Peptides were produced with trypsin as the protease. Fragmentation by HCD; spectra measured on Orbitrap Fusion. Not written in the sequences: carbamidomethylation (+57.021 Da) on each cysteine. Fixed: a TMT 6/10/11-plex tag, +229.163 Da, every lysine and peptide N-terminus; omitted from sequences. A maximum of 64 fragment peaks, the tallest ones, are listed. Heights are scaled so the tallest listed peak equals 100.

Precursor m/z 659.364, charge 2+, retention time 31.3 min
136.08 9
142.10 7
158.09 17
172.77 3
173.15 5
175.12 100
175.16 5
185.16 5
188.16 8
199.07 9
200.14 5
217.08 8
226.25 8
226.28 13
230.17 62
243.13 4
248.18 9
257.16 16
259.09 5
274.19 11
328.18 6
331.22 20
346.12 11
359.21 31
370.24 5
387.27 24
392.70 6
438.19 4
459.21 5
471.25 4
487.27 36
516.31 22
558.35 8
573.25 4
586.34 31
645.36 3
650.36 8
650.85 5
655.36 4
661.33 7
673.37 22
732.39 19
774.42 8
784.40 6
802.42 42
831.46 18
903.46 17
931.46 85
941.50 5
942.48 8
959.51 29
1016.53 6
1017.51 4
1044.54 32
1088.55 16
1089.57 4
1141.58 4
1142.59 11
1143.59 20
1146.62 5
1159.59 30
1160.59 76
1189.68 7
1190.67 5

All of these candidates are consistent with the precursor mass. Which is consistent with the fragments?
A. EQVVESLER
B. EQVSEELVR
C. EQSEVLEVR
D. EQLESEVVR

B; EQVSEELVR. Count the b and y ions that match: 8 for A, 16 for B, 10 for C and 8 for D.

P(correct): 0.99
Fragment matches:
ion	m/z
y1	175.12
b6	931.46
intact tag	230.17
b5	802.42
b2	487.27
b7	1044.54
b3	586.34
b1	359.21
y8	959.51
y3	387.27
y4	516.31
b4	673.37
a1	331.22
b8	1143.59
y6	732.39
y7	831.46
a6	903.46
y1-17	158.09
y2-17	257.16
internal SEE	346.12
y2	274.19
internal SE-18	199.07
a5	774.42
precursor-18^2	650.36
internal SE	217.08
a3	558.35
y8-17	942.48
b5-18	784.40
y3-17	370.24
internal EE	259.09
internal SEEL	459.21
precursor-17^2	650.85
y8-18	941.50
b4-18	655.36
internal EL	243.13
y8-18^2	471.25
y5	645.36